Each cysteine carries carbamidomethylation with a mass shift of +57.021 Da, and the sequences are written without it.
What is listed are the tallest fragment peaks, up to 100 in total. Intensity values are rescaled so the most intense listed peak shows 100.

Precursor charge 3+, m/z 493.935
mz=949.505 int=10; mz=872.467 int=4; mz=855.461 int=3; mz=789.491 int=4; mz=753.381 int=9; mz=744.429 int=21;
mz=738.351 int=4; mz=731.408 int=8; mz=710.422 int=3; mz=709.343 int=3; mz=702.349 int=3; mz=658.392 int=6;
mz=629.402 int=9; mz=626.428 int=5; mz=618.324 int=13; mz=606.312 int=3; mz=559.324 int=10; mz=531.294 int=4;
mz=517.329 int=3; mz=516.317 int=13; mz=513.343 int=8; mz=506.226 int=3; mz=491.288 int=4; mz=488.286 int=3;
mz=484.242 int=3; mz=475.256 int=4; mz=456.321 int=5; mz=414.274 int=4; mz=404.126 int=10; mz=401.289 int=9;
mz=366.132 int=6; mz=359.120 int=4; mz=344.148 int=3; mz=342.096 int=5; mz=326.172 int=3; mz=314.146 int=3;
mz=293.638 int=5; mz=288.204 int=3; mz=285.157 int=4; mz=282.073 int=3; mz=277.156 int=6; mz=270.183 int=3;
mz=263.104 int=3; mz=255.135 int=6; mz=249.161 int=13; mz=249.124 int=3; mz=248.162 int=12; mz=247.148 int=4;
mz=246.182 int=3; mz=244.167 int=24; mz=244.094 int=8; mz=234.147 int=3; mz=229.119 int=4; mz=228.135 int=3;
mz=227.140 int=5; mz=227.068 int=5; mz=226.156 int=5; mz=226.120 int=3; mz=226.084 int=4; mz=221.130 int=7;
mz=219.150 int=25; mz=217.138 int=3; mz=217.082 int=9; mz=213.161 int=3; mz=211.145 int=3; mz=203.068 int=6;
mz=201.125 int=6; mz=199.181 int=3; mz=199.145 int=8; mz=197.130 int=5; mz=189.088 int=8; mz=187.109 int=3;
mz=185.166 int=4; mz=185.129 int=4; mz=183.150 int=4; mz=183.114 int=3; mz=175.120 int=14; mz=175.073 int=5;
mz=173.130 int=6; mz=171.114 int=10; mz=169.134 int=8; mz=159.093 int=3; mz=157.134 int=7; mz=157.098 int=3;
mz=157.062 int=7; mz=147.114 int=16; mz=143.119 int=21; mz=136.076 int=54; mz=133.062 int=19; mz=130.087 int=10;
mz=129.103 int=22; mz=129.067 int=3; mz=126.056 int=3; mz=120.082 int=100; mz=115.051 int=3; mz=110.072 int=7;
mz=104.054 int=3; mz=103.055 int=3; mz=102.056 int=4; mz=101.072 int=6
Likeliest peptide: FVGINPVFDKDTK
Match confidence: very high, 99%
Also possible: none
Modified residues: none; Backbone bonds with an ion: 7 of 12; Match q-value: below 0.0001; Source protein: Uncharacterized protein (CAALFM_C106440CA, A0A1D8PDU6); Position in protein: 402-414; Precursor neutral mass: 1478.783 Da; Stretches of unproven order: F1-V2, G3-N5, P6-V7, K10-D11
Fragment annotation: y1 147.114, y2 248.162, y4 491.288, y5 606.312, y6 753.381, y8 949.505, y8^2 475.256, b2 247.148, b5 531.294, y1-H2O 129.103, y1-NH3 130.087, a2 219.150, int. VGI 270.183, int. GIN 285.157, int. FDKD 506.226, int. PVFDKD 702.349, immonium F 120.082

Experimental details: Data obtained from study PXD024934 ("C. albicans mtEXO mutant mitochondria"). This sample is of Candida albicans origin. Experimental condition: material: isolated mitochondria; extract: FASP trypsin digest. enzyme=trypsin. Fragmentation by HCD; spectra measured on LTQ Orbitrap Elite.